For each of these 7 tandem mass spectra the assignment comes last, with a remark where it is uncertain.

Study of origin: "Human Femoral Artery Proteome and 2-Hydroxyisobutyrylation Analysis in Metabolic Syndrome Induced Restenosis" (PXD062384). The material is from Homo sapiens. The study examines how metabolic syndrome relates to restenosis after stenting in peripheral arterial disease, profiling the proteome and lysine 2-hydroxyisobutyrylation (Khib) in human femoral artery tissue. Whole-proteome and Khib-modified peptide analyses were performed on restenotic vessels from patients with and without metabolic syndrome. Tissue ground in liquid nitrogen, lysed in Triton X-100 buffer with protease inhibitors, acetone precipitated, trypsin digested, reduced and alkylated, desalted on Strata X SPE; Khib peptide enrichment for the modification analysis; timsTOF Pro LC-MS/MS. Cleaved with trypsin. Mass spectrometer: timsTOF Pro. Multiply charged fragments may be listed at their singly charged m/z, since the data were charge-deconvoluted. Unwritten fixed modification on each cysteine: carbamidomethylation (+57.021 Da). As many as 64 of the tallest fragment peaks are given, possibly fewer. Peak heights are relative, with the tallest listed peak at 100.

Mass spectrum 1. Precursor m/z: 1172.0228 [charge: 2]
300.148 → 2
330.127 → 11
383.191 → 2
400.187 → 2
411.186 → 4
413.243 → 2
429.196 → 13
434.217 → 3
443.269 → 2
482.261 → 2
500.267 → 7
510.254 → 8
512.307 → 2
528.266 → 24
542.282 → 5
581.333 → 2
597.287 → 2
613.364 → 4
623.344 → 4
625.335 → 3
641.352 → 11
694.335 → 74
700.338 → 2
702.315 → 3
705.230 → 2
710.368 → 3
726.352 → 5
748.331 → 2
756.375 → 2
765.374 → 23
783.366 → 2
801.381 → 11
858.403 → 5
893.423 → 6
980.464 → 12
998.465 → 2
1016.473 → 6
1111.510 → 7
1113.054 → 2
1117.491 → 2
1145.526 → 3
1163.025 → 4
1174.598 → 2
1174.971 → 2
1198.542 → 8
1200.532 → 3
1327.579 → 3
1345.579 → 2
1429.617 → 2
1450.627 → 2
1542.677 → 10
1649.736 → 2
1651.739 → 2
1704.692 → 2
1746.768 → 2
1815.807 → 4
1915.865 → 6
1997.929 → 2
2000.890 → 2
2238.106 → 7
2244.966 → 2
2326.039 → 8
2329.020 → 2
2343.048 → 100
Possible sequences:
  EAEVVLCGGTESMSQAPYCVR: high
Calculated monoisotopic mass: 2342.0341 Da | Precursor mass error: -1.3 ppm
Identified fragments:
330.127 → b(3)
411.186 → b(4)-H2O
429.196 → b(4)
434.217 → y(3)
510.254 → b(5)-H2O
528.266 → b(5)
597.287 → y(4)
623.344 → b(6)-H2O
641.352 → b(6)
694.335 → y(5)
748.331 → y(6)-NH3
765.374 → y(6)
783.366 → b(7)-H2O
801.381 → b(7)
858.403 → b(8)
893.423 → y(7)
980.464 → y(8)
998.465 → b(10)-H2O
1016.473 → b(10)
1111.510 → y(9)
1145.526 → b(11)
1163.025 → parent-H2O++
1198.542 → y(10)
1327.579 → y(11)
1345.579 → b(13)-H2O
1450.627 → b(14)
1542.677 → y(14)
1649.736 → b(16)
1746.768 → b(17)
1815.807 → y(16)
2343.048 → parent

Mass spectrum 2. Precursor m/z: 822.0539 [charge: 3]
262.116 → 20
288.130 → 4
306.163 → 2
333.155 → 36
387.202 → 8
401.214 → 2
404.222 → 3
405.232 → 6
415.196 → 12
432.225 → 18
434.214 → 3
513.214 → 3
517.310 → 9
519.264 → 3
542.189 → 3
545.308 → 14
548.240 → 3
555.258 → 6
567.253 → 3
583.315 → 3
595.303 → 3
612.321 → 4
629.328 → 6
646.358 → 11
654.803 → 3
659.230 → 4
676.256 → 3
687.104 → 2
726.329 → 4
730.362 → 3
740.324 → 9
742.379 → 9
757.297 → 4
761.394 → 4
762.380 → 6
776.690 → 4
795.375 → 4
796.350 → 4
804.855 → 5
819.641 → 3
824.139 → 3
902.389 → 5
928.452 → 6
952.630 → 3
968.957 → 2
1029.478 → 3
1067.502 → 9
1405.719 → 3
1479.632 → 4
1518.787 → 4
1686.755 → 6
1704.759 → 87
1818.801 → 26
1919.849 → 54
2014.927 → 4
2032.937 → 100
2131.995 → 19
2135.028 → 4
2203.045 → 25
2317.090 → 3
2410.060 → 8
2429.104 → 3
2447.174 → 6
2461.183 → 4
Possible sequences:
  FNAVLTNPQGDYDTSTGKFTCK: fairly high
Calculated monoisotopic mass: 2463.1376 Da | Precursor mass error: +0.9 ppm
Identified fragments:
262.116 → b(2)
333.155 → b(3)
415.196 → b(4)-NH3
432.225 → b(4)
517.310 → a(5)
545.308 → b(5)
555.258 → y(4)
629.328 → b(6)-NH3
646.358 → b(6)
676.256 → int PQGDYD
740.324 → y(13)++
742.379 → b(7)-H2O
928.452 → y(8)
1479.632 → y(13)
1686.755 → y(15)-H2O
1704.759 → y(15)
1818.801 → y(16)
1919.849 → y(17)
2014.927 → y(18)-H2O
2032.937 → y(18)
2131.995 → y(19)
2203.045 → y(20)
2317.090 → y(21)

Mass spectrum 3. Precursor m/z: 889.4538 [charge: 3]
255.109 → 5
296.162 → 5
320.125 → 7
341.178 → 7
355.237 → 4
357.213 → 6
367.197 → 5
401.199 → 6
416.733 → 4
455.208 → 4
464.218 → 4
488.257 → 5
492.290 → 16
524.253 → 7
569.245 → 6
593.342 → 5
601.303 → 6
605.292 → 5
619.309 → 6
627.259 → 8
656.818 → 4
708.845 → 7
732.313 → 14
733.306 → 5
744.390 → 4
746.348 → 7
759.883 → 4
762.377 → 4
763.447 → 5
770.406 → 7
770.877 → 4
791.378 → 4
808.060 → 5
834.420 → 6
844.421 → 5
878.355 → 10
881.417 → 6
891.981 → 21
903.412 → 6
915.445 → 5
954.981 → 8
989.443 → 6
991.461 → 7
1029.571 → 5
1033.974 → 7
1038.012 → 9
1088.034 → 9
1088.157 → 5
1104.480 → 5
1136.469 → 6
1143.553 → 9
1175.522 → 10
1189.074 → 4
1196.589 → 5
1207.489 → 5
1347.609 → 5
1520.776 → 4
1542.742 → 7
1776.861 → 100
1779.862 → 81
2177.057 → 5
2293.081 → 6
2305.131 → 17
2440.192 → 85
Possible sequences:
  LLHQTGLSLYSTSHGFYEEEVKK: fairly high
Calculated monoisotopic mass: 2665.3388 Da | Precursor mass error: +0.3 ppm
Identified fragments:
357.213 → int EVK
416.733 → b(8)-H2O++
492.290 → b(4)
593.342 → b(5)
744.390 → y(6)-NH3
763.447 → b(7)
770.877 → y(13)++
1088.034 → y(19)++
1143.553 → y(20)-NH3++
1196.589 → b(21)++
1520.776 → b(14)-H2O
2293.081 → b(20)
2440.192 → y(21)

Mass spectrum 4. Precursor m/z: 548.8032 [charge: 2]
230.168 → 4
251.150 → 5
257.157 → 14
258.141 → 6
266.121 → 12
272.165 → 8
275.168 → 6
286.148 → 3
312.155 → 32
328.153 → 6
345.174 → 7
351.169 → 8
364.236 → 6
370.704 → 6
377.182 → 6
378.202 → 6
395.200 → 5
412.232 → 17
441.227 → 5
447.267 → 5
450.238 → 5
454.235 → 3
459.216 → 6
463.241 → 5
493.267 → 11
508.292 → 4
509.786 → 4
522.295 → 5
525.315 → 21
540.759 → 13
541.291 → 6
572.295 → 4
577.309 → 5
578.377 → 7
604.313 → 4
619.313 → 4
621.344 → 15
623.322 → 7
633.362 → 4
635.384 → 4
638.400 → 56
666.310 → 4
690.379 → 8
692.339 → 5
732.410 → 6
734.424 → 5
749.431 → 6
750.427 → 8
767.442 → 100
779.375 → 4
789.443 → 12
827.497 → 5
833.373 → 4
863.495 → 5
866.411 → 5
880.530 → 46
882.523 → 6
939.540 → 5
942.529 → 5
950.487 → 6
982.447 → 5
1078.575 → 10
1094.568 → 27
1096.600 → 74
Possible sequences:
  DTLELLHQK: high
Calculated monoisotopic mass: 1095.5924 Da | Precursor mass error: -0.5 ppm
Identified fragments:
251.150 → int LH
258.141 → y(2)-NH3
275.168 → y(2)
312.155 → b(3)-H2O
364.236 → int LLH
395.200 → y(3)-NH3
412.232 → y(3)
459.216 → b(4)
508.292 → y(4)-NH3
525.315 → y(4)
572.295 → b(5)
638.400 → y(5)
749.431 → y(6)-H2O
750.427 → y(6)-NH3
767.442 → y(6)
863.495 → y(7)-NH3
880.530 → y(7)
950.487 → b(8)
1096.600 → parent

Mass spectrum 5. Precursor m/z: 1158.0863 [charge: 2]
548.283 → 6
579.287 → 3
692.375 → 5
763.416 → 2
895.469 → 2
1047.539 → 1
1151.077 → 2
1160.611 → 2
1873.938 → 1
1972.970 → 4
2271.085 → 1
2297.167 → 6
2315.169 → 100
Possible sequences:
  AELQHIATDDNLVFTVPEFR: fairly high
Calculated monoisotopic mass: 2314.1594 Da | Precursor mass error: -0.6 ppm
Identified fragments:
548.283 → y(4)
579.287 → b(5)
692.375 → b(6)
763.416 → b(7)
895.469 → y(7)
1873.938 → y(16)
2315.169 → parent

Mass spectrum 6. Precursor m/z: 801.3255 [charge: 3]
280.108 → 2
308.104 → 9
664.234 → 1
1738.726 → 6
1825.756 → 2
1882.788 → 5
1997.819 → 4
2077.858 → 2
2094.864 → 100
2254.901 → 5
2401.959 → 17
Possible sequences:
  FCPDGSPSECHEHADCVLER: fairly high
Calculated monoisotopic mass: 2400.9522 Da | Precursor mass error: +1.0 ppm
Identified fragments:
280.108 → a(2)
308.104 → b(2)
664.234 → b(6)
1738.726 → y(14)
1825.756 → y(15)
1882.788 → y(16)
1997.819 → y(17)
2077.858 → y(18)-NH3
2094.864 → y(18)
2254.901 → y(19)
2401.959 → parent

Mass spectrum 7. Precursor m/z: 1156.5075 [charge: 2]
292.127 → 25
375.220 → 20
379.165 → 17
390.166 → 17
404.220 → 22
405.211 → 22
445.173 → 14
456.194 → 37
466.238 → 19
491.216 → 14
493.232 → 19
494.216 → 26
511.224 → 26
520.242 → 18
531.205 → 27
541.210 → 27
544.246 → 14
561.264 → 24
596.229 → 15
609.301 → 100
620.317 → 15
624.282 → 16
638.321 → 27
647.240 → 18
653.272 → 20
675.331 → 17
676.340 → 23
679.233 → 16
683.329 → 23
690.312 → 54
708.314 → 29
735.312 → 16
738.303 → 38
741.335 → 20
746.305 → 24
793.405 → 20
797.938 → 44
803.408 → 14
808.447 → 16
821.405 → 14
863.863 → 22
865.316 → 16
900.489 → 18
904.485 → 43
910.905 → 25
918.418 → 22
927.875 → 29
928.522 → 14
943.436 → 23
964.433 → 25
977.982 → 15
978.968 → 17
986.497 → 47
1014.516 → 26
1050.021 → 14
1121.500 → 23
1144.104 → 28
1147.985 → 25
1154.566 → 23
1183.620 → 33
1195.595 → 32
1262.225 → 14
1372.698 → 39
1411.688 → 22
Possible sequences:
  ESLYSQLPMDCFTMPSYSR: low
Identified fragments:
493.232 → b(4)
609.301 → y(5)
690.312 → b(6)-H2O
708.314 → b(6)
746.305 → y(12)++
793.405 → a(7)
803.408 → b(7)-H2O
821.405 → b(7)
1147.985 → parent-NH3++